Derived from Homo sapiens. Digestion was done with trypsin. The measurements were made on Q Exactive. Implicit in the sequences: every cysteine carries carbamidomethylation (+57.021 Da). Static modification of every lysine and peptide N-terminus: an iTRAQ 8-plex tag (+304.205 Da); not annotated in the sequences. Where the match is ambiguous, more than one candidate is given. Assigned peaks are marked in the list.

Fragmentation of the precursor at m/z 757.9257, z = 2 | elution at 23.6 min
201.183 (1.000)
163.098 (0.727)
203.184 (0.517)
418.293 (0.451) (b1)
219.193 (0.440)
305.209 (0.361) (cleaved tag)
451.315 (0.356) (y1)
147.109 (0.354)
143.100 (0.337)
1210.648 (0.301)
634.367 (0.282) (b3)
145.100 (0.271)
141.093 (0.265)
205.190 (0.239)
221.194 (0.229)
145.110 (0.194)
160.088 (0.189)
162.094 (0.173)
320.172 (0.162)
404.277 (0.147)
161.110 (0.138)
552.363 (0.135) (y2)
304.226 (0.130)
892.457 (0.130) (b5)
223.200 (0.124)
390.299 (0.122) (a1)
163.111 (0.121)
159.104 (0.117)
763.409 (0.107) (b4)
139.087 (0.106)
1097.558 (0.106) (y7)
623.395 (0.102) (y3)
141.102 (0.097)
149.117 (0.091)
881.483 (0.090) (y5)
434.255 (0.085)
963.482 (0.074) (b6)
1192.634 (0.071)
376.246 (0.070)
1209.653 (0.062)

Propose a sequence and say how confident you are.
ITDEEATK (confidence 99%)

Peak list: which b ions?
b1, b3, b4, b5 and b6.